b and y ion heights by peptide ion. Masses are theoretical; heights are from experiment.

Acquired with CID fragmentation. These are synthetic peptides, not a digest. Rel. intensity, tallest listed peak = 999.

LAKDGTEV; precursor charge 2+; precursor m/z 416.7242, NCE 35
185.128	300	b2
247.129	30	y2
313.223	30	b3
348.177	20	y3
358.185	310	b7++
405.198	20	y4
428.250	30	b4
485.272	20	b5
520.225	50	y5
586.320	100	b6
648.320	999	y6
715.362	490	b7
719.357	310	y7

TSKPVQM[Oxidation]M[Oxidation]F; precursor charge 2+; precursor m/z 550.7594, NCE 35
166.086	10	y1
189.087	40	b2
313.122	120	y2
317.182	180	b3
394.702	50	b7++
456.720	100	y7++
460.157	300	y3
468.220	310	b8++
500.236	30	y8++
513.303	210	b5
588.216	200	y4
641.362	180	b6
687.284	10	y5
784.337	999	y6
788.397	140	b7
912.432	170	y7
935.432	30	b8

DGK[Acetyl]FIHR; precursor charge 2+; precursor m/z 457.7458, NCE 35
173.056	10	b2
175.119	180	y1
312.178	400	y2
343.161	649	b3
371.722	210	y5++
400.232	999	y6++
425.262	310	y3
490.230	130	b4
572.330	779	y4
603.314	60	b5
740.373	200	b6
742.436	20	y5

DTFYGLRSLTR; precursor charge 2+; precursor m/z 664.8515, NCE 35
364.150	10	b3
401.748	10	y7++
476.283	50	y4
483.280	20	y8++
556.814	40	y9++
607.338	999	y10++
632.384	30	y5
853.420	30	b7
1053.536	30	b9
1154.584	70	b10

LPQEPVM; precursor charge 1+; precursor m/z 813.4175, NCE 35
249.127	40	y2
339.203	60	b3
346.180	220	y3
468.245	999	b4
475.222	90	y4
565.298	70	b5
603.281	70	y5
664.366	609	b6
700.333	350	y6

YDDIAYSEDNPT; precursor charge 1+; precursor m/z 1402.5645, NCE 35
446.188	30	y4
575.231	10	y5
578.246	50	b5
662.263	140	y6
741.309	210	b6
825.326	230	y7
828.341	60	b7
896.363	80	y8
957.384	110	b8
1009.447	20	y9
1072.411	260	b9
1124.474	60	y10
1186.453	999	b10
1283.506	140	b11